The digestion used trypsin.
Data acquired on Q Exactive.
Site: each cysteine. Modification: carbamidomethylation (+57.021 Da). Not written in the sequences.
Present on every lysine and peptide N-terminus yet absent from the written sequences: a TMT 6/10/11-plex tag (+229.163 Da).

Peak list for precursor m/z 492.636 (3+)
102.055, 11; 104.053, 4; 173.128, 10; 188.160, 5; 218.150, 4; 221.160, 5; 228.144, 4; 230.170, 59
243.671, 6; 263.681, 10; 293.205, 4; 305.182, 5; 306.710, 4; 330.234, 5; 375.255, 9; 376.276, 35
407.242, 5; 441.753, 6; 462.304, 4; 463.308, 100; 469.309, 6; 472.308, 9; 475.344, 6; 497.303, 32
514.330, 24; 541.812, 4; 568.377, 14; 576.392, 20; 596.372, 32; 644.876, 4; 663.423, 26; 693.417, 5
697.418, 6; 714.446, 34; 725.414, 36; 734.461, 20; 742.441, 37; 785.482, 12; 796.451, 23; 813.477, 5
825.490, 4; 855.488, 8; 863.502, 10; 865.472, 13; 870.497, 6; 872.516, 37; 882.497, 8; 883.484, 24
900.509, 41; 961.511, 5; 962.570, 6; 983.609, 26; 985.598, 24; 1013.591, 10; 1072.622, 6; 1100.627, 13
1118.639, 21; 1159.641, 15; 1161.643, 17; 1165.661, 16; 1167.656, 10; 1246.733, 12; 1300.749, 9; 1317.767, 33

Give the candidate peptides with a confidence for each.
QRVEASISK
Chance of being right: 0.99

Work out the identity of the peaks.
376.276: y(1) | 463.308: y(2) | 576.392: y(3) | 663.423: y(4) | 734.461: y(5) | 863.502: y(6) | 962.570: y(7) | 514.330: b(2) | 742.441: b(4) | 813.477: b(5) | 407.242: b(5)++ | 900.509: b(6) | 1013.591: b(7) | 1100.627: b(8) | 497.303: b(2)-NH3 | 596.372: b(3)-NH3 | 725.414: b(4)-NH3 | 796.451: b(5)-NH3 | 882.497: b(6)-H2O | 883.484: b(6)-NH3 | 441.753: b(6)-H2O++ | 541.812: b(8)-H2O++ | 330.234: a(1) | 714.446: a(4) | 785.482: a(5) | 872.516: a(6) | 985.598: a(7) | 102.055: imm(E) | 230.170: tag ion

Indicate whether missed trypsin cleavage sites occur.
1 missed, following R2.

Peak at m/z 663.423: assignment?
The peak at m/z 663.423 is assigned to y(4), which represents the last 4 residues (SISK), charge 1+.

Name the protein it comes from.
Complement C4-A (C4A, P0C0L4), residues 1166 to 1174; it is shared, with other genes numbering 1.